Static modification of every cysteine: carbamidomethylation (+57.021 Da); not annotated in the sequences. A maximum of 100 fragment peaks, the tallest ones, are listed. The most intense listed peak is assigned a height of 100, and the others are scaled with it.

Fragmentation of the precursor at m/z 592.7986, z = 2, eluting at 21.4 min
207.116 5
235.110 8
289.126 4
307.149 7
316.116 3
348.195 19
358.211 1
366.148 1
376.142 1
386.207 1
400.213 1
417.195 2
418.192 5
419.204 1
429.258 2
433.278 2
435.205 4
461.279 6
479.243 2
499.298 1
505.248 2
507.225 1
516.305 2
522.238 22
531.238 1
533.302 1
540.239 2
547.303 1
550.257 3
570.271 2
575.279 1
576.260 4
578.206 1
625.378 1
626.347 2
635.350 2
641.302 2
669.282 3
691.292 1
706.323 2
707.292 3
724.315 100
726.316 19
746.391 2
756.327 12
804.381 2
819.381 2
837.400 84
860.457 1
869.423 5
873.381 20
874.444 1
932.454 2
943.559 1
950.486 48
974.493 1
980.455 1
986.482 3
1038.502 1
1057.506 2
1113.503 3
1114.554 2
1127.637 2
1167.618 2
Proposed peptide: AYLLMASQCK (99%)
Modifications: only the fixed ones
Elemental formula: C51H85N13O15S2
Calculated mass: 1183.5730 Da
Mass error: +8.2 ppm
Explained intensity: 69%
Observed mass: 1183.583 Da
Order not shown by the fragments: A1-Y2, M5-A6, C9-K10
Fragment matches: 207.116 = a2; 235.110 = b2; 307.149 = y2; 348.195 = b3; 417.195 = y3-H2O; 419.204 = y7++; 429.258 = internal LLMA; 435.205 = y3; 461.279 = b4; 522.238 = y4; 707.292 = y6-NH3; 724.315 = y6; 837.400 = y7; 950.486 = y8

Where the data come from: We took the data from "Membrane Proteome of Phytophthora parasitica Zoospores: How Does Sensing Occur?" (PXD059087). The specimen is from Phytophthora nicotianae. The digesting enzyme was trypsin. Source instrument: timsTOF Pro.